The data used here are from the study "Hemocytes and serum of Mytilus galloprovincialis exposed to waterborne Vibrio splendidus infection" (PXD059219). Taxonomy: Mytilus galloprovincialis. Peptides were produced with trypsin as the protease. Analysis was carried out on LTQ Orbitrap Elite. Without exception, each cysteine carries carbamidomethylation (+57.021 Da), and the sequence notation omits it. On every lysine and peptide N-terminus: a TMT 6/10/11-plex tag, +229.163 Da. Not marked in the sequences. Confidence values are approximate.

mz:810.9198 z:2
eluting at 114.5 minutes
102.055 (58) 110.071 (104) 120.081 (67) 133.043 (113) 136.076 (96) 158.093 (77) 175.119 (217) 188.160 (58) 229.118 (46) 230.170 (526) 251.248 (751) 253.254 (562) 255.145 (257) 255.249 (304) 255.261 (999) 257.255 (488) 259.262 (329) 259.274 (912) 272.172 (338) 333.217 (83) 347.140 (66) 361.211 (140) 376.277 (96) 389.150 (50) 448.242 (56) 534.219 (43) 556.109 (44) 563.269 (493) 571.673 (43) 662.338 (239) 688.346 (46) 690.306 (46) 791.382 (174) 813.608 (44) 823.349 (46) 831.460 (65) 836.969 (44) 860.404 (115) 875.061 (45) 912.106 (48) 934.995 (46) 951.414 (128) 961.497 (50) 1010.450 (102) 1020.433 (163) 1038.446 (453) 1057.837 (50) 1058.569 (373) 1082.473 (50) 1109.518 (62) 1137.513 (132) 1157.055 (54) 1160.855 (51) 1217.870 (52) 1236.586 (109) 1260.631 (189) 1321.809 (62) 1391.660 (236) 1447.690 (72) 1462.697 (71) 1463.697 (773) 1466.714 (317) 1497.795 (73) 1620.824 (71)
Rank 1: MSDVECSVVIPR, 99%
Modifications: only the fixed ones
Formula: C65[13C]4H118N17[15N]O22S2
Calculated monoisotopic mass: 1619.8214 Da
Precursor mass error: +2.2 ppm
Explained intensity: 39%
Bond coverage: 11 of 11
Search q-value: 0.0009
Precursor neutral mass: 1619.825 Da
Interpreted peaks: {"y1": 175.119, "y2": 272.172, "y9": 1058.569, "y11": 1260.631, "b1": 361.211, "b2": 448.242, "b3": 563.269, "b4": 662.338, "b5": 791.382, "b6": 951.414, "b7": 1038.446, "b8": 1137.513, "b9": 1236.586, "y1-NH3": 158.093, "y2-NH3": 255.145, "b7-H2O": 1020.433, "a1": 333.217, "a7": 1010.450, "a8": 1109.518, "parent": 1620.824, "internal CSV": 347.140, "internal VEC": 389.150, "immonium E": 102.055, "immonium C(cam)": 133.043, "intact tag": 230.170}